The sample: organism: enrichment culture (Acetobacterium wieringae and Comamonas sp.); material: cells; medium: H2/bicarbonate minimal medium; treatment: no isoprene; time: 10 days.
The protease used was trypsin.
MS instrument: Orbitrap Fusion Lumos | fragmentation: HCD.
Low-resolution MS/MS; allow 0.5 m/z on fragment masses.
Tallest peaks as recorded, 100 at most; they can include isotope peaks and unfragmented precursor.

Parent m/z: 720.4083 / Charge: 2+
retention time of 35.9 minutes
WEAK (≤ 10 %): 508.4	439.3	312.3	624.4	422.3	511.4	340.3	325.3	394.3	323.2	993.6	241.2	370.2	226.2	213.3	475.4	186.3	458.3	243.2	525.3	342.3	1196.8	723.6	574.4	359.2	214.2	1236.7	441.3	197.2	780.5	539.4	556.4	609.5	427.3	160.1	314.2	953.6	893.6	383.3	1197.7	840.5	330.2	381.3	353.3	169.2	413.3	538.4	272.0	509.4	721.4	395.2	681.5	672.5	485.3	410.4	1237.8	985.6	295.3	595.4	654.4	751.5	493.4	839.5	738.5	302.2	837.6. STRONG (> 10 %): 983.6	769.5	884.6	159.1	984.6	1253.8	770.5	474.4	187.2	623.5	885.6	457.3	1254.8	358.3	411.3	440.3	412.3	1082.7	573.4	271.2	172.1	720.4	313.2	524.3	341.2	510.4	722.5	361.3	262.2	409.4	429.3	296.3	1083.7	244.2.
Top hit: SVGNVVDPVVLVDK [99%]
Modified residues: none; Calculated monoisotopic mass: 1438.8031 Da; Intensity explained: 66%; Cleavages seen: 11 of 13; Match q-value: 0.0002; Order not fixed by the main ion series: S1-V2, D13-K14
Annotation: a(2) (159.1), b(2)-H2O (169.2), b(2) (187.2), b(3)-H2O (226.2), b(3) (244.2), y(2) (262.2), a(4) (330.2), b(4)-H2O (340.3), b(4)-NH3 (341.2), b(4) (358.3), b(4) iso1 (359.2), y(3) (361.3), a(5) (429.3), b(5)-H2O (439.3), b(5)-NH3 (440.3), b(5)-NH3 iso1 (441.3), b(5) (457.3), b(5) iso1 (458.3), y(4) (474.4), y(4) iso1 (475.4), b(6)-H2O (538.4), b(6)-NH3 (539.4), y(5) (573.4), y(5) iso1 (574.4), b(7)-NH3 (654.4), y(6) (672.5), y(7) (769.5), y(7) iso1 (770.5), a(9) (839.5), y(8) (884.6), y(8) iso1 (885.6), y(9) (983.6), y(9) iso1 (984.6), y(10) (1082.7), y(10) iso1 (1083.7), y(11) (1196.8), y(11) iso1 (1197.7), y(12)-NH3 (1236.7), y(12)-NH3 iso1 (1237.8), y(12) (1253.8), y(12) iso1 (1254.8)